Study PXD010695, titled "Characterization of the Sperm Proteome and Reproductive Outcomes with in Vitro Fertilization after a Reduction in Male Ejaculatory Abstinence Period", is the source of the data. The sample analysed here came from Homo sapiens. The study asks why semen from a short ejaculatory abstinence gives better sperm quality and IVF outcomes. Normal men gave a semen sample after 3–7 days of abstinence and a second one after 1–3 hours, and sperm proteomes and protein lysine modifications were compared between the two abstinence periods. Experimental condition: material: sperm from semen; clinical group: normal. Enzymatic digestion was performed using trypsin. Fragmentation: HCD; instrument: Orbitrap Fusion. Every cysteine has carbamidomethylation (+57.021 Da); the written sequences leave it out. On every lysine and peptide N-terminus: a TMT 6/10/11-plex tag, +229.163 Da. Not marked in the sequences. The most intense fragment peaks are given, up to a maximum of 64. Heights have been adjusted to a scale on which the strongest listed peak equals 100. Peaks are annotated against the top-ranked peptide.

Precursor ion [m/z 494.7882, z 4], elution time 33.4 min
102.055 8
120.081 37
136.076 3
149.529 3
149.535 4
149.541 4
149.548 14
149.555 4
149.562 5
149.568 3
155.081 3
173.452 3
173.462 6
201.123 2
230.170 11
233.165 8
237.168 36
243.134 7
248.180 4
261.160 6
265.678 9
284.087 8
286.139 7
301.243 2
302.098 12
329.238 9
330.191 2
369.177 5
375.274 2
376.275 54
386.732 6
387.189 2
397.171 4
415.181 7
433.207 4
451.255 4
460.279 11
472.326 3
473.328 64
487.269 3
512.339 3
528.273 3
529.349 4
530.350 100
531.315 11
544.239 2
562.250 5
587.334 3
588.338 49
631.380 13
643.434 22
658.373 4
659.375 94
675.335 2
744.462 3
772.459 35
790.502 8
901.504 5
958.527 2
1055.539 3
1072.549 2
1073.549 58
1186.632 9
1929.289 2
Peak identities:
  376.275 y1 +K
  473.328 y2 +P
  237.168 y2^2+
  530.350 y3 +G
  265.678 y3^2+
  643.434 y4 +I
  790.502 y5 +F
  329.238 b1 +V
  460.279 b2 +M
  531.315 b3 +A
  588.338 b4 +G
  659.375 b5 +A
  772.459 b6 +L
  901.504 b7 +E
  958.527 b8 +G
  1073.549 b9 +D
  1186.632 b10 +I
  512.339 y3-H2O
  1055.539 b9-H2O
  301.243 a1
  631.380 a5
  744.462 a6
  155.081 int GP
  233.165 int IF-CO
  243.134 int LE
  261.160 int IF
  284.087 int EGD-H2O
  286.139 int GDI
  302.098 int EGD
  415.181 int LEGD
  433.207 int GDIF
  102.055 Imm-E
  120.081 Imm-F
  230.170 cleaved tag
Sequence: VMAGALEGDIFIGPK
Confidence: 60%
Alternatives: VMAGALEGDLFIGPK (prob. 35%)
Observed mass: 1975.124 Da